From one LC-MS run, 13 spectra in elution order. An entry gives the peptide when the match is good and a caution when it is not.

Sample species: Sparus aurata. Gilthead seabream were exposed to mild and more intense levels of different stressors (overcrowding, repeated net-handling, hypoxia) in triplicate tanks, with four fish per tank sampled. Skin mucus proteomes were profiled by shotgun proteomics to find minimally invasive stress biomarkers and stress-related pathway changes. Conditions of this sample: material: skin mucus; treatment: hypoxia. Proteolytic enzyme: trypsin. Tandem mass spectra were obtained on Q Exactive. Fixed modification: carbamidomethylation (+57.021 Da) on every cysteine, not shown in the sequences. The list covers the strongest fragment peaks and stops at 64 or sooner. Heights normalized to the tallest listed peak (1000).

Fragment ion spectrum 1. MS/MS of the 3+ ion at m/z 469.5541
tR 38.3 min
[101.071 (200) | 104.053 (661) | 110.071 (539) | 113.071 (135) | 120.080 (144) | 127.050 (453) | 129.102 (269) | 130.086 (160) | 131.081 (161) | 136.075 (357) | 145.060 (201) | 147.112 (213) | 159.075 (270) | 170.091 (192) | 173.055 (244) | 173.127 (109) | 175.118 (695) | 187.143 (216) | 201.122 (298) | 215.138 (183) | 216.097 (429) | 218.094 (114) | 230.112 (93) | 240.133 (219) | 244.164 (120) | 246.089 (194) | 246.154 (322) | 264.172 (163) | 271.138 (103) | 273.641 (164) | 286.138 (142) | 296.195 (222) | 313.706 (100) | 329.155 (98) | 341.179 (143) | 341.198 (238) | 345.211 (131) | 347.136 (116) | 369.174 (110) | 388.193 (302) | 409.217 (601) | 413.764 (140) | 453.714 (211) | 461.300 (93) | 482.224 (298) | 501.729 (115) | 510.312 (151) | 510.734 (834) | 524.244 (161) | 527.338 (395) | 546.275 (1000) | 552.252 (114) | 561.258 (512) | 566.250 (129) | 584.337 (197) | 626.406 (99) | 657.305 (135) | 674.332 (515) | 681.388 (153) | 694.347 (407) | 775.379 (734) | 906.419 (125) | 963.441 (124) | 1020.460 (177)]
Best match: GDLTGGMTQHYAR
Confidence: 0.99
PTMs: none
Precursor mass error: -0.3 ppm
Intensity explained: 67%
From protein: Desmoplakin b (LOC115591463, A0A671W225)
Position in protein: 20-32
Species: Sparus aurata
Fragment matches:
101.071,immonium Q
104.053,immonium M
110.071,immonium H
131.081,int(TG-CO)
136.075,immonium Y
145.060,a2+
159.075,int(TG)
173.055,b2+
175.118,y1+
187.143,int(LT-CO)
215.138,int(LT)
216.097,int(TGG)
230.112,int(TQ)
246.089,int(GGM)
246.154,y2+
273.641,y4++
286.138,b3+
329.155,y5-NH3++
347.136,int(TGGM)
369.174,b4-H2O+
388.193,y6++
409.217,y3+
453.714,y7++
482.224,y8++
501.729,y9-H2O++
510.734,y9++
546.275,y4+
552.252,y10-H2O++
561.258,y10++
657.305,y5-NH3+
674.332,y5+
775.379,y6+
906.419,y7+
963.441,y8+
1020.460,y9+

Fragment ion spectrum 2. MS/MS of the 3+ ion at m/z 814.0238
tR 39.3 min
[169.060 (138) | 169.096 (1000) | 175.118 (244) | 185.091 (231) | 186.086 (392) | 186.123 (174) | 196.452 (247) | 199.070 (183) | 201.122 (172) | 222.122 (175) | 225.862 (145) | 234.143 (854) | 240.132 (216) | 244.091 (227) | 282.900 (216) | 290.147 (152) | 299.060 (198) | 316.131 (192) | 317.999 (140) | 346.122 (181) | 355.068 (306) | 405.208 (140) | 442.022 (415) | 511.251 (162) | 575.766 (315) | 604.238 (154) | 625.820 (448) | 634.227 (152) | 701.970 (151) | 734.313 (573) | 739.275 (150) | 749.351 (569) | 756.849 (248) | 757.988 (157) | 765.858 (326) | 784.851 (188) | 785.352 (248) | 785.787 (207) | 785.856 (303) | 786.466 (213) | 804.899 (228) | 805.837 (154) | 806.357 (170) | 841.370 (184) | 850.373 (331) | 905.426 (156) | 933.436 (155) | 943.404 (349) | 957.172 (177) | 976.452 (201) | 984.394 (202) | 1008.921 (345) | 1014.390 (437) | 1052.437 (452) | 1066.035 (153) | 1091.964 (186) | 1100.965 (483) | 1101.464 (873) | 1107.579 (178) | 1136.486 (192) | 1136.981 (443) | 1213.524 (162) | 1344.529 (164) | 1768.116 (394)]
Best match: APAPSMGEMTTTDASSRPSSEDSK
Confidence: 0.90
PTMs: none
Precursor mass error: -1.4 ppm
Intensity explained: 46%
From protein: Calcineurin-binding protein cabin-1 (CABIN1, A0A671WXN1)
Position in protein: 1665-1688
Species: Sparus aurata
Fragment matches:
169.096,b2+
222.122,b3-H2O+
234.143,y2+
240.132,b3+
316.131,int(PSM)
575.766,y11++
734.313,y21+++
757.988,y22+++
784.851,y15++
785.352,y15++ 13C
785.856,y15++ 13C2
841.370,y16-H2O++
850.373,y16++
905.426,y8+
943.404,y18++
1008.921,y19++
1052.437,y20++
1091.964,y21-H2O++
1100.965,y21++
1101.464,y21++ 13C
1136.486,y22++
1136.981,y22++ 13C

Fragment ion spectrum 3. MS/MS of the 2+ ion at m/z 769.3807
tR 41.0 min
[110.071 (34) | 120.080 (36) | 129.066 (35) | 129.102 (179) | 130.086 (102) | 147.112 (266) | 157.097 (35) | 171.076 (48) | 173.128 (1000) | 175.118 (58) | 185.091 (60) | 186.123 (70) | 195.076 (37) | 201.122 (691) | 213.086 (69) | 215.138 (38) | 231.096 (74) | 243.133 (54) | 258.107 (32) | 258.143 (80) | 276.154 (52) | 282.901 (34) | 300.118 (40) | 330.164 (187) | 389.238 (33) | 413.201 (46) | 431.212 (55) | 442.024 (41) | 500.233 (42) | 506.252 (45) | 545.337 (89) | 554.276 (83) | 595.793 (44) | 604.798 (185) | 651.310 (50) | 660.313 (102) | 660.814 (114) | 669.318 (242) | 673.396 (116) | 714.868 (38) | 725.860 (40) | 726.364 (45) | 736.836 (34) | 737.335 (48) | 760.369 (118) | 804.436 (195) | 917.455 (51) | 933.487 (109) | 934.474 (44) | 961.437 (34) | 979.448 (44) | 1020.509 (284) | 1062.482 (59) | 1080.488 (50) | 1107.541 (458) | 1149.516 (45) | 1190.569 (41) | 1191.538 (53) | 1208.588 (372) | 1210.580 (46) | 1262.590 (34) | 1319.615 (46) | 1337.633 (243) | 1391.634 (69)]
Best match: SLETSSEMQRLEK
Confidence: 0.99
PTMs: none
Precursor mass error: +1.0 ppm
Intensity explained: 84%
From protein: Envoplakin-like (LOC115575925, A0A671TZM8)
Position in protein: 1304-1316
Species: Sparus aurata
Fragment matches:
129.102,y1-H2O+
130.086,y1-NH3+
147.112,y1+
173.128,a2+
201.122,b2+
213.086,int(ET-H2O)
215.138,int(LE-CO)
231.096,int(ET)
243.133,int(LE)
258.143,y2-H2O+
276.154,y2+
330.164,b3+
389.238,y3+
413.201,b4-H2O+
431.212,b4+
500.233,b5-H2O+
545.337,y4+
554.276,y9++
595.793,y10-H2O++
604.798,y10++
660.313,y11-H2O++
660.814,y11-H2O++ 13C
669.318,y11++
673.396,y5+
725.860,y12++
726.364,y12++ 13C
760.369,parent-H2O++
804.436,y6+
933.487,y7+
1020.509,y8+
1107.541,y9+
1149.516,b10+
1190.569,y10-H2O+
1208.588,y10+
1262.590,b11+
1319.615,y11-H2O+
1337.633,y11+
1391.634,b12+

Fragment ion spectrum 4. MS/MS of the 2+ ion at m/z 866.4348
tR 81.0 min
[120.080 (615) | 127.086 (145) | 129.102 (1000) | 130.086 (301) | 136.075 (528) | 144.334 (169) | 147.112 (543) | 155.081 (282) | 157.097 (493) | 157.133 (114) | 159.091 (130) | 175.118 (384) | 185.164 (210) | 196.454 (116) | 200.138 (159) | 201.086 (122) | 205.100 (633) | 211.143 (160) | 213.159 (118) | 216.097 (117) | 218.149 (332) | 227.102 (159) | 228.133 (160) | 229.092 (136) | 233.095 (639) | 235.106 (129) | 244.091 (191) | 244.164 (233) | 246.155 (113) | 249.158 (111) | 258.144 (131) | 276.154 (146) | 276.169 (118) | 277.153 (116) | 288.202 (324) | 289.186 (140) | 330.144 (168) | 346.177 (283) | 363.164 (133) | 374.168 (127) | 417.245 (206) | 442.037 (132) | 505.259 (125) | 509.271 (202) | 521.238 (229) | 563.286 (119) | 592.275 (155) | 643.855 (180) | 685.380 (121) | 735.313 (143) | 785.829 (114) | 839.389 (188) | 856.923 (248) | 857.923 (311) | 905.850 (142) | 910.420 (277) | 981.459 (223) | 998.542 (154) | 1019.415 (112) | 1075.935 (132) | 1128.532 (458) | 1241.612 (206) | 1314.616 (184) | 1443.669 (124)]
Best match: KFNTLFAAGNYSEAAK
Confidence: 0.99
PTMs: none
Precursor mass error: -4.5 ppm
Intensity explained: 38%
From protein: Clathrin heavy chain (LOC115573509, A0A671V0F9)
Position in protein: 367-382
Species: Sparus aurata
Fragment matches:
120.080,immonium F
129.102,y1-H2O+
130.086,y1-NH3+
136.075,immonium Y
147.112,y1+
200.138,y2-H2O+
218.149,y2+
276.169,b2+
289.186,y3+
363.164,int(FNT)
505.259,y5+
839.389,y8+
857.923,parent-NH3++
910.420,y9+
981.459,y10+
1128.532,y11+
1241.612,y12+

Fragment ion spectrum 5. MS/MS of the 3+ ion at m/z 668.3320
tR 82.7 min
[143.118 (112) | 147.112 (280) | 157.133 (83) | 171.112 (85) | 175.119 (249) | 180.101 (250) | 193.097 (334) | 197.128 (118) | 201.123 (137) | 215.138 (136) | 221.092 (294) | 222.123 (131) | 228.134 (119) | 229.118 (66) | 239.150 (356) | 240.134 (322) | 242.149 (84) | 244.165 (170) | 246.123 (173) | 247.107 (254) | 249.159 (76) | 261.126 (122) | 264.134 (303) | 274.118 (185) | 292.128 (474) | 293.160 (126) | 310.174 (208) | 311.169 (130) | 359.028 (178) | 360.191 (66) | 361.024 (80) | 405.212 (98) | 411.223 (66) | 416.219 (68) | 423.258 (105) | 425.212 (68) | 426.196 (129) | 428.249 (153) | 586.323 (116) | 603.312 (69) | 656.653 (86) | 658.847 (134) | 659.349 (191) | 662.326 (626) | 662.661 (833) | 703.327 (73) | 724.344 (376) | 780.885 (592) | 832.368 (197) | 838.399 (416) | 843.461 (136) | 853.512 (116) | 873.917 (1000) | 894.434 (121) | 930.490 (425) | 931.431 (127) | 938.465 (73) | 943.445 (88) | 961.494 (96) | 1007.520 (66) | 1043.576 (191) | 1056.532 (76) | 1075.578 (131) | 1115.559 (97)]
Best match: QKADLDMQLEELERER
Confidence: 0.90
PTMs: none
Precursor mass error: -2.4 ppm
Intensity explained: 46%
From protein: Periplakin (PPL, A0A671V0I1)
Position in protein: 1396-1411
Species: Sparus aurata
Fragment matches:
175.119,y1+
201.123,int(DL-CO)
222.123,y3-NH3++
229.118,int(DL)
239.150,b2-H2O+
240.134,b2-NH3+
242.149,int(QL)
311.169,b3-NH3+
416.219,y6++
425.212,b4-H2O+
426.196,b4-NH3+
428.249,int(KADL)
662.326,parent-H2O+++
662.661,parent-NH3+++
724.344,y11++
780.885,y12++
838.399,y13++
873.917,y14++
943.445,y7-NH3+
1056.532,y8-NH3+

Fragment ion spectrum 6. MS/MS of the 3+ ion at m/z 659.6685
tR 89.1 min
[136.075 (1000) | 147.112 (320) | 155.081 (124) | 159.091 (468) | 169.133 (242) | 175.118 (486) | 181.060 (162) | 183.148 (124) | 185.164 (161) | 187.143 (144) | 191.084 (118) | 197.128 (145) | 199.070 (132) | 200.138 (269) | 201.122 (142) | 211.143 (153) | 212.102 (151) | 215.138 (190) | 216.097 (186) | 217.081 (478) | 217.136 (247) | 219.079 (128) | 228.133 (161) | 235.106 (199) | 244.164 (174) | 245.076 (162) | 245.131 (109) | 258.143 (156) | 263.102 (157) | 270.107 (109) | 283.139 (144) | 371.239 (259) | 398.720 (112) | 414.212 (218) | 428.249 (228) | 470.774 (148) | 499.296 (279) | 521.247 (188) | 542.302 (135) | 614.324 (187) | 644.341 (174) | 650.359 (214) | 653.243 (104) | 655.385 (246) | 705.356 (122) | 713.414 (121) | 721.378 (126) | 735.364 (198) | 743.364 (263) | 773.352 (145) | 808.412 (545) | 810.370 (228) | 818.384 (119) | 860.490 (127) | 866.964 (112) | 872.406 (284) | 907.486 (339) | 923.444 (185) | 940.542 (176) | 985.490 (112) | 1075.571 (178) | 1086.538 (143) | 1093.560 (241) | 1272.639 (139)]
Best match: DEPLIHSVTLEEDQPVR
Confidence: 0.99
PTMs: none
Precursor mass error: -0.7 ppm
Intensity explained: 23%
From protein: Alpha-2-macroglobulin-like (LOC115569121, A0A671ULM8)
Position in protein: 1429-1445
Species: Sparus aurata
Fragment matches:
175.118,y1+
217.081,a2+
245.076,b2+
371.239,y3+
499.296,y4+
614.324,y5+
705.356,b6+
743.364,y6+
866.964,y15++
872.406,y7+
985.490,y8+
1086.538,y9+
1272.639,y11+

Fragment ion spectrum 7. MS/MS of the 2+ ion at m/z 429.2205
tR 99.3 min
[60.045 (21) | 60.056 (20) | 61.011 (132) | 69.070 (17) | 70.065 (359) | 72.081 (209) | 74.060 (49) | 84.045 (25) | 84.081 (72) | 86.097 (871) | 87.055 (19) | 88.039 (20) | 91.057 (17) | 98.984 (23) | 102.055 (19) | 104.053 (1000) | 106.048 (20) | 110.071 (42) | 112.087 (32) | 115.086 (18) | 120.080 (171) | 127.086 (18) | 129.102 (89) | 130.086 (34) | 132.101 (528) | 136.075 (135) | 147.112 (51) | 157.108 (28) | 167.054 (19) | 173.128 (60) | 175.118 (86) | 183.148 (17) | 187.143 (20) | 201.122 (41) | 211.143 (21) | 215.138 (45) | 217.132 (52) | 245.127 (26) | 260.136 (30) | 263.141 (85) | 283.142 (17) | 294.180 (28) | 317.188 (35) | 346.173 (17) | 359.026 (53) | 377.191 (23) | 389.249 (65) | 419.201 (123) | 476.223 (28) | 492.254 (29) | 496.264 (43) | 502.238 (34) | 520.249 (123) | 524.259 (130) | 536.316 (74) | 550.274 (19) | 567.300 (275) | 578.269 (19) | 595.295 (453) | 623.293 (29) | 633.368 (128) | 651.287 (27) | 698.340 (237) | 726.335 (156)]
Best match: RAHTEMI
Confidence: 0.45
Fragment matches:
74.060,immonium T
84.045,immonium E-H2O
86.097,immonium L/I
102.055,immonium E
104.053,immonium M
110.071,immonium H
112.087,immonium R-NH3
132.101,y1+
263.141,y2+
567.300,a5+
578.269,b5-NH3+
595.295,b5+
698.340,a6+
726.335,b6+

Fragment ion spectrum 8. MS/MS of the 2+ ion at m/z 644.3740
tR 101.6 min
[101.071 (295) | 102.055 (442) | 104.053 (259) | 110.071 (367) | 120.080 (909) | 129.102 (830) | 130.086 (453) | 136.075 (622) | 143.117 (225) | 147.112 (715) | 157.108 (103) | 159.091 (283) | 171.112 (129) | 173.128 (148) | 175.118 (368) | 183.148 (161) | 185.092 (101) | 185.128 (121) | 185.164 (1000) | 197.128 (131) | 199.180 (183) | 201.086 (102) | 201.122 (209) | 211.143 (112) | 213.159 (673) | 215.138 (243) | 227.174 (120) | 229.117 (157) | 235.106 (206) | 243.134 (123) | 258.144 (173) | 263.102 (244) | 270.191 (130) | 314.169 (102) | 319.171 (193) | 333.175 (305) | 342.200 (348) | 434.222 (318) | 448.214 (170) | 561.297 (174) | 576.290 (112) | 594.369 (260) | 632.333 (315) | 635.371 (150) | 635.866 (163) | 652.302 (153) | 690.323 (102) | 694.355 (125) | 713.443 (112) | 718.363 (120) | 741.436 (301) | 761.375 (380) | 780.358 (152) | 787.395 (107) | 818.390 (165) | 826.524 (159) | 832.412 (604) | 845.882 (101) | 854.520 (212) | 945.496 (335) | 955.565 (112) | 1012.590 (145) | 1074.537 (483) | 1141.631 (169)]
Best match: RLPLNFLTGEK
Confidence: 0.99
PTMs: none
Precursor mass error: -0.9 ppm
Intensity explained: 35%
From protein: N-alpha-acetyltransferase 15, NatA auxiliary subunit a (NAA15, A0A671VBG6)
Position in protein: 317-327
Species: Sparus aurata
Fragment matches:
102.055,immonium E
120.080,immonium F
129.102,y1-H2O+
130.086,y1-NH3+
147.112,y1+
258.144,y2-H2O+
270.191,b2+
333.175,y3+
434.222,y4+
594.369,b5+
635.371,parent-H2O++
713.443,a6+
741.436,b6+
826.524,a7+
854.520,b7+
955.565,b8+
1012.590,b9+
1141.631,b10+
Looks chimeric with: LVELAEALESGR (2+, m/z 643.85): y1+ 175.118, b2+ 213.159, y3+ 319.171, b3+ 342.200, y4+ 448.214, y5+ 561.297, y6+ 632.333, y7+ 761.375, y8+ 832.412, y9+ 945.496, y10+ 1074.537

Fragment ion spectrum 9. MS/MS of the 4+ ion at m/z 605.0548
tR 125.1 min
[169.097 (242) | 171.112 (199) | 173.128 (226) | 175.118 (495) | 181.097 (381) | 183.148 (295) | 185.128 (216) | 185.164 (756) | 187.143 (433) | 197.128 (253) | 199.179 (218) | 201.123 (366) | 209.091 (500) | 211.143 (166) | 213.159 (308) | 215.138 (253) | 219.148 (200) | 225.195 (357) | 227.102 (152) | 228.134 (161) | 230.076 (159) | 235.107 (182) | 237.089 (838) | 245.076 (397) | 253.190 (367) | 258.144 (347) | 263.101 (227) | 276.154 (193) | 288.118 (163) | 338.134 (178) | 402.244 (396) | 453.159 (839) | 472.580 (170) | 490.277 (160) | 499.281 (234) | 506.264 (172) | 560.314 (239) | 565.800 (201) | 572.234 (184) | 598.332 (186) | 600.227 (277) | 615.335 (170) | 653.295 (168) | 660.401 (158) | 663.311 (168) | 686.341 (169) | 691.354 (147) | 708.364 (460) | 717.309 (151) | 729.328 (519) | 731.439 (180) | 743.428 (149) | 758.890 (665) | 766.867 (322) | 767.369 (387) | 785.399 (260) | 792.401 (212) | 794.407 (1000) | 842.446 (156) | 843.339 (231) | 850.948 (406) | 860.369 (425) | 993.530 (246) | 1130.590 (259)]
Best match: EPEDFVIATGEVHSVREFVEK
Confidence: 0.90
PTMs: none
Precursor mass error: -0.4 ppm
Intensity explained: 36%
From protein: GDP-mannose 4,6 dehydratase (GMDS, A0A671VY07)
Position in protein: 265-285
Species: Sparus aurata
Fragment matches:
209.091,b2-H2O+
227.102,b2+
258.144,y2-H2O+
276.154,y2+
288.118,int(TGE)
338.134,b3-H2O+
453.159,b4-H2O+
472.580,y12+++
506.264,y13+++
565.800,y9++
600.227,b5-H2O+
615.335,y10++
708.364,y12++
717.309,b6+
758.890,y13++
785.399,y14-H2O++
794.407,y14++
842.446,y15-NH3++
850.948,y15++
993.530,y8+
1130.590,y9+

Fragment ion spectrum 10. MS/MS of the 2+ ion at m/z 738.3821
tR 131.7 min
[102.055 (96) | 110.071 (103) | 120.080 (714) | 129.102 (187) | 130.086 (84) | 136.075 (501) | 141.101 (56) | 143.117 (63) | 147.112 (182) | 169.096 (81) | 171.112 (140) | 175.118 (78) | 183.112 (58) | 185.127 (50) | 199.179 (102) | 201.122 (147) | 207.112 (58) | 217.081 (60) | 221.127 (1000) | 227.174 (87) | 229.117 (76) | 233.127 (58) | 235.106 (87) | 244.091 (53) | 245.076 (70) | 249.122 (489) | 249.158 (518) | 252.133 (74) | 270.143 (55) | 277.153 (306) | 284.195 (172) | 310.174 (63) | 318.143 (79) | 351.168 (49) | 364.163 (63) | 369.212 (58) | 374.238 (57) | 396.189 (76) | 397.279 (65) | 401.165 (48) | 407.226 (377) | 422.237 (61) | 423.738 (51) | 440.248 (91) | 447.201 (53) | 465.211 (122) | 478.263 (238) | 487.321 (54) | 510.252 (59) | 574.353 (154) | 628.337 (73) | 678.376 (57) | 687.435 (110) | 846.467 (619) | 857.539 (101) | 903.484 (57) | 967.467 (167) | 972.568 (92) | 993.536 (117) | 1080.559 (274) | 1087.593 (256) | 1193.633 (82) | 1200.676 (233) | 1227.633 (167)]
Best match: TFFSFPATVAPYK
Confidence: 0.99
PTMs: none
Precursor mass error: -0.0 ppm
Intensity explained: 63%
From protein: Glycine--tRNA ligase (GARS1, A0A671WEN4)
Position in protein: 612-624
Species: Sparus aurata
Fragment matches:
120.080,immonium F
129.102,y1-H2O+
130.086,y1-NH3+
136.075,immonium Y
141.101,int(PA-CO)
143.117,int(VA-CO)
147.112,y1+
169.096,int(PA)
171.112,int(VA)
183.112,int(TV-H2O)
201.122,int(TV)
207.112,int(FS-CO)
221.127,a2+
235.106,int(FS)
249.122,b2+
252.133,int(PAT-H2O)
270.143,int(PAT)
310.174,y2+
369.212,int(PATV)
396.189,b3+
407.226,y3+
423.738,y8++
440.248,int(PATVA)
465.211,b4-H2O+
478.263,y4+
678.376,y6+
846.467,y8+
993.536,y9+
1080.559,y10+
1227.633,y11+
Looks chimeric with: IYIDDGLISLQVK (2+, m/z 738.92): b2+ 277.153, y3+ 374.238, y4+ 487.321, y5+ 574.353, y6+ 687.435, y8+ 857.539, y9+ 972.568, y10+ 1087.593, y11+ 1200.676

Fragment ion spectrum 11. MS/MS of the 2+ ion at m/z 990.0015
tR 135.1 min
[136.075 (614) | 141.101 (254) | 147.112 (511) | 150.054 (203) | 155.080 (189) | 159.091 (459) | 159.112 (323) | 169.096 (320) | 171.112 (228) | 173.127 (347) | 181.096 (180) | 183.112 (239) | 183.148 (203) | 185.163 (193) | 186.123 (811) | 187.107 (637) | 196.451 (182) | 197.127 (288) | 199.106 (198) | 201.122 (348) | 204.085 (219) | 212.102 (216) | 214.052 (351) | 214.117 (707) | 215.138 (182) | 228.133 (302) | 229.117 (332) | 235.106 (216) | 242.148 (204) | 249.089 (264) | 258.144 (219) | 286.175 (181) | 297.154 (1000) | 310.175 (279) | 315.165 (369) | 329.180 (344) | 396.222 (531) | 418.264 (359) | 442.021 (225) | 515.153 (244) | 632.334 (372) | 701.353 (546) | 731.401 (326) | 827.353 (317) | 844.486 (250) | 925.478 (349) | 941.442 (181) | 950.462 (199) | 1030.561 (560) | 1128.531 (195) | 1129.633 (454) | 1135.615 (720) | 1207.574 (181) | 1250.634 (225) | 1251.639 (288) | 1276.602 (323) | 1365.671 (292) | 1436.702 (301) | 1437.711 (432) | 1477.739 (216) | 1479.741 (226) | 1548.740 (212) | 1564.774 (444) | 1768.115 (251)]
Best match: SVVESCSTVWIVTELNR
Confidence: 0.99
PTMs: only the fixed ones
Precursor mass error: +2.8 ppm
Intensity explained: 21%
From protein: Nuclear GTPase SLIP-GC-like (LOC115575308, A0A671Y207)
Position in protein: 380-396
Species: Sparus aurata
Fragment matches:
159.091,immonium W
159.112,a2+
169.096,b2-H2O+
187.107,b2+
286.175,b3+
632.334,y5+
731.401,y6+
844.486,y7+
1030.561,y8+
1129.633,y9+
1477.739,y12+
1564.774,y13+

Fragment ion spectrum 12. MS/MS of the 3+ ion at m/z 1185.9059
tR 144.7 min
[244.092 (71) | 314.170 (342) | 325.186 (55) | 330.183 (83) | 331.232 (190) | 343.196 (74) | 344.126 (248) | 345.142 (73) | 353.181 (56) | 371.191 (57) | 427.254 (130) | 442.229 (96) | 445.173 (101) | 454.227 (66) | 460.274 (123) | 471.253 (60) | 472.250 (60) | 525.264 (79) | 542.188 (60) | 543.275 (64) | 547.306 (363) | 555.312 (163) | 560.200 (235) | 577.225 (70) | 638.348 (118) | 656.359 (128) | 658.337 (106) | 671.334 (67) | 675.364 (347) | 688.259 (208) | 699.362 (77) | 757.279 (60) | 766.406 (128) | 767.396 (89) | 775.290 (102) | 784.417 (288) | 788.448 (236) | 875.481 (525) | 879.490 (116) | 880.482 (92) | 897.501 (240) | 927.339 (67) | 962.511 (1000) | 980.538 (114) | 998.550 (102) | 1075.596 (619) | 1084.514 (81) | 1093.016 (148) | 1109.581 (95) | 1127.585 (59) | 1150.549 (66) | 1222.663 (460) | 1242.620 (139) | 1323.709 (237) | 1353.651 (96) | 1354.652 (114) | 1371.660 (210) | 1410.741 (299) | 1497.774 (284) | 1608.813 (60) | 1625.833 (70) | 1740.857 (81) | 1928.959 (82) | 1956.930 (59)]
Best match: IAELQTQLTEDEPMDTDQSSTFLSSIQSEIAK
Confidence: 0.99
PTMs: none
Precursor mass error: +3.9 ppm
Intensity explained: 90%
From protein: Ubiquitin carboxyl-terminal hydrolase (UCHL5, A0A671VQX5)
Position in protein: 235-266
Species: Sparus aurata
Fragment matches:
244.092,int(DQ)
314.170,b3+
325.186,int(LQT-H2O)
331.232,y3+
343.196,int(LQT)
344.126,int(PMD)
345.142,int(TDQ)
353.181,int(ELQ-H2O)
371.191,int(ELQ)
427.254,b4+
442.229,int(AELQ)
445.173,int(PMDT)
460.274,y4+
471.253,int(LQTQ)
547.306,y5+
555.312,b5+
560.200,int(PMDTD)
638.348,b6-H2O+
656.359,b6+
658.337,y6-NH3+
675.364,y6+
688.259,int(PMDTDQ)
766.406,b7-H2O+
767.396,b7-NH3+
784.417,b7+
788.448,y7+
875.481,y8+
879.490,b8-H2O+
880.482,b8-NH3+
897.501,b8+
962.511,y9+
980.538,b9-H2O+
998.550,b9+
1075.596,y10+
1093.016,y20++
1109.581,b10-H2O+
1127.585,b10+
1222.663,y11+
1242.620,b11+
1323.709,y12+
1353.651,b12-H2O+
1354.652,b12-H2O+ 13C
1371.660,b12+
1410.741,y13+
1497.774,y14+
1608.813,y15-NH3+
1625.833,y15+
1740.857,y16+
1956.930,y18+

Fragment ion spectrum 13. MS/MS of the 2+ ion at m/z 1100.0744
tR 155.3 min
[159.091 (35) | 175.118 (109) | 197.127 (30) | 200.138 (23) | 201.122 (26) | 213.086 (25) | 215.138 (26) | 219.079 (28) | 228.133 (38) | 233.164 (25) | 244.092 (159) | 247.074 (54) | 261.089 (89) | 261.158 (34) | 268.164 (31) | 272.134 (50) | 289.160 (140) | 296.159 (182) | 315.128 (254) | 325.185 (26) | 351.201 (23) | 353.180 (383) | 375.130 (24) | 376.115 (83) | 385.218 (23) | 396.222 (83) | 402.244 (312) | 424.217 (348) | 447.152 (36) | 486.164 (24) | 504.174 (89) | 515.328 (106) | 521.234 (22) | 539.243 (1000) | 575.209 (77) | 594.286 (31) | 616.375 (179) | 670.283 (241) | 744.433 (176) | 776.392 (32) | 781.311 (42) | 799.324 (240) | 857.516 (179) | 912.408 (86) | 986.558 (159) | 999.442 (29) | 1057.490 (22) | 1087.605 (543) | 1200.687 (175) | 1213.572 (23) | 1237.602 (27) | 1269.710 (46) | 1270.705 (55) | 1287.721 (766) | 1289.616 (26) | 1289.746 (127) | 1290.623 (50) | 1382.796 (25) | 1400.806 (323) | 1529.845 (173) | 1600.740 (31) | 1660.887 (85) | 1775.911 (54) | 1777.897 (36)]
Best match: (pyro)-QLAGADMEISITELQTILNR
Confidence: 0.99
PTMs: cyclisation to pyroglutamate on the N-terminus
Precursor mass error: +4.1 ppm
Intensity explained: 91%
Fragment matches:
175.118,y1+
197.127,a2+
200.138,int(LN-CO)
201.122,int(IS)
215.138,int(IT)
219.079,int(DM-CO)
228.133,int(LN)
244.092,int(GAD)
247.074,int(DM)
261.089,int(ME)
268.164,a3+
272.134,y2-NH3+
289.160,y2+
296.159,b3+
315.128,int(AGAD)
325.185,a4+
353.180,b4+
375.130,int(GADM)
376.115,int(DME)
385.218,y3-NH3+
396.222,a5+
402.244,y3+
424.217,b5+
447.152,int(ADME)
515.328,y4+
521.234,b6-H2O+
539.243,b6+
616.375,y5+
670.283,b7+
744.433,y6+
781.311,b8-H2O+
799.324,b8+
857.516,y7+
912.408,b9+
986.558,y8+
999.442,b10+
1087.605,y9+
1200.687,y10+
1213.572,b12+
1269.710,y11-H2O+
1270.705,y11-H2O+ 13C
1287.721,y11+
1382.796,y12-H2O+
1400.806,y12+
1529.845,y13+
1660.887,y14+
1775.911,y15+